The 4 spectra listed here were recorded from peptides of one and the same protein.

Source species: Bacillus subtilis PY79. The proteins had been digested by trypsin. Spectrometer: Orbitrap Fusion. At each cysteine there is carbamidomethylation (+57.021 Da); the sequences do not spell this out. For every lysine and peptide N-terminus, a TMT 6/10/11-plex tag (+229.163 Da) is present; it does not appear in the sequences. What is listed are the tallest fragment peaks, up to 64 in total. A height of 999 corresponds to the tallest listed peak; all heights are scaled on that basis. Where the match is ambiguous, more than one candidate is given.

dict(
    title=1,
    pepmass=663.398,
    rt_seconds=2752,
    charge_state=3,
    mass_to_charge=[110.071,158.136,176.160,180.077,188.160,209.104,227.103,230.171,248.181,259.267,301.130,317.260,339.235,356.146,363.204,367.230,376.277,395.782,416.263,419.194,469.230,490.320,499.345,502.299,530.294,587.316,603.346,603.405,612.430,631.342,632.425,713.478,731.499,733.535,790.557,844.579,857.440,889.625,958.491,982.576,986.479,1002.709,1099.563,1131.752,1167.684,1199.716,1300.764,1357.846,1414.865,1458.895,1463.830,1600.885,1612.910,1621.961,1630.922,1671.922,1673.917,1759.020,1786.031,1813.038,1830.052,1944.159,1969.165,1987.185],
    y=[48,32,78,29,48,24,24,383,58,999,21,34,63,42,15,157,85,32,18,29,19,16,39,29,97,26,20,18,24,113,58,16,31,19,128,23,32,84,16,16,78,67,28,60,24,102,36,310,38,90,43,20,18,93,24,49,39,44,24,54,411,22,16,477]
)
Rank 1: HYTPEELVGKK (99%)
Interpreted peaks: y1 = 376.28 | y2 = 733.54 | y3 = 790.56 | y3 2+ = 395.78 | y4 = 889.63 | y5 = 1002.71 | y6 = 1131.75 | y8 = 1357.85 | y9 = 1458.90 | y10 = 1621.96 | b1 = 367.23 | b2 = 530.29 | b3 = 631.34 | b5 = 857.44 | b6 = 986.48 | b7 = 1099.56 | b10 = 1612.91 | a1 = 339.24 | a2 = 502.30 | a3 = 603.35 | a6 = 958.49 | PEE internal = 356.15 | PEEL internal = 469.23 | imm(H) = 110.07 | cleaved tag = 230.17

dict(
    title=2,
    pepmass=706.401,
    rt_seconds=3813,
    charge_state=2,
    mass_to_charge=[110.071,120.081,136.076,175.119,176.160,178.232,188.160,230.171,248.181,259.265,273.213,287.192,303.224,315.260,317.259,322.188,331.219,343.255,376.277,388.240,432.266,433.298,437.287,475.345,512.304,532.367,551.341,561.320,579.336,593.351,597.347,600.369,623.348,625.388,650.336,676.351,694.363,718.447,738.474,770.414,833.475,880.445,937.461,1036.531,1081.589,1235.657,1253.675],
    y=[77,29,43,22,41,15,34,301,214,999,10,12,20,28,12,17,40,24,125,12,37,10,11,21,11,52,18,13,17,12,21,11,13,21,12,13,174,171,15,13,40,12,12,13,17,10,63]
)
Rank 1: TTFDWGVK (99%)
Interpreted peaks: y1 = 376.28 | y2 = 475.35 | y3 = 532.37 | y4 = 718.45 | y5 = 833.48 | y7 = 1081.59 | b1 = 331.22 | b2 = 432.27 | b3 = 579.34 | b4 = 694.36 | b5 = 880.45 | b6 = 937.46 | b7 = 1036.53 | b3-H2O = 561.32 | b4-H2O = 676.35 | a1 = 303.22 | a3 = 551.34 | imm(F) = 120.08 | cleaved tag = 230.17

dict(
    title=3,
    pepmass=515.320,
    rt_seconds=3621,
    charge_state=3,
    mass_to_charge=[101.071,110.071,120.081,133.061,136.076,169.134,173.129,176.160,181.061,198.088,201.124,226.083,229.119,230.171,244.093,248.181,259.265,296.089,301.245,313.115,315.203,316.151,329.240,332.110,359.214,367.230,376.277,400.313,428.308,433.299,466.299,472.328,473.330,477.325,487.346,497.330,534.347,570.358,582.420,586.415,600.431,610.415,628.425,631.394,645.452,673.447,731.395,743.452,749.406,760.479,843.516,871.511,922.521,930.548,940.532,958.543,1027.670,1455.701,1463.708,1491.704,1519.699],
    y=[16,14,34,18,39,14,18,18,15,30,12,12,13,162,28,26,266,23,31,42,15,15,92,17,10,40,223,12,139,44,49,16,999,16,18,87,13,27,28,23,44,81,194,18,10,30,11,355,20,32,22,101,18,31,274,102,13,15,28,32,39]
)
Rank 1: VVSIDQSLPK (99%)
Interpreted peaks: y1 = 376.28 | y2 = 473.33 | y3 = 586.42 | y4 = 673.45 | b1 = 329.24 | b2 = 428.31 | b4 = 628.43 | b5 = 743.45 | b6 = 871.51 | b7 = 958.54 | b3-H2O = 497.33 | b4-H2O = 610.42 | b7-H2O = 940.53 | a1 = 301.25 | a2 = 400.31 | a3 = 487.35 | a4 = 600.43 | a6 = 843.52 | a7 = 930.55 | SI-CO internal = 173.13 | SI internal = 201.12 | ID internal = 229.12 | DQ internal = 244.09 | SID internal = 316.15 | imm(Q) = 101.07 | cleaved tag = 230.17

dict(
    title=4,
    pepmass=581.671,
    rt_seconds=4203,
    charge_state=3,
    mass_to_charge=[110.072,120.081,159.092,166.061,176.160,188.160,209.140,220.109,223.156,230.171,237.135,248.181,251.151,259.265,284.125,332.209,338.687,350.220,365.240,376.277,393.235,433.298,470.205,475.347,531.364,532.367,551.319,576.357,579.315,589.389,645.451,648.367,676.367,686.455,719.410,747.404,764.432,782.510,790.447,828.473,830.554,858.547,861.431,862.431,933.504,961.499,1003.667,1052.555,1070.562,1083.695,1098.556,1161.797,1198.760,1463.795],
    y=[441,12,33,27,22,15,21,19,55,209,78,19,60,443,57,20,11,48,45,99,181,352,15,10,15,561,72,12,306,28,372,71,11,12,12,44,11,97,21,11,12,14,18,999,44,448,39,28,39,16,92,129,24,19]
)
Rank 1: YWPADVHLVGK (99%)
Interpreted peaks: y1 = 376.28 | y2 = 433.30 | y3 = 532.37 | y4 = 645.45 | y5 = 782.51 | b1 = 393.24 | b2 = 579.32 | b3 = 676.37 | b4 = 747.40 | b5 = 862.43 | b6 = 961.50 | b7 = 1098.56 | a1 = 365.24 | a2 = 551.32 | a3 = 648.37 | a4 = 719.41 | a6 = 933.50 | a7 = 1070.56 | VH-CO internal = 209.14 | HL-CO internal = 223.16 | VH internal = 237.14 | HL internal = 251.15 | PAD internal = 284.13 | VHL internal = 350.22 | WPAD internal = 470.21 | imm(H) = 110.07 | imm(W) = 159.09 | cleaved tag = 230.17

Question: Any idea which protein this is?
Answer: Methionine--tRNA ligase (metG, P37465).

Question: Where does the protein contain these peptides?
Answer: TTFDWGVK (221-228), YWPADVHLVGK (264-274), HYTPEELVGKK (608-618), VVSIDQSLPK (650-659).

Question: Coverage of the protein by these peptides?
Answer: They account for 40 of the protein's 664 residues (6%).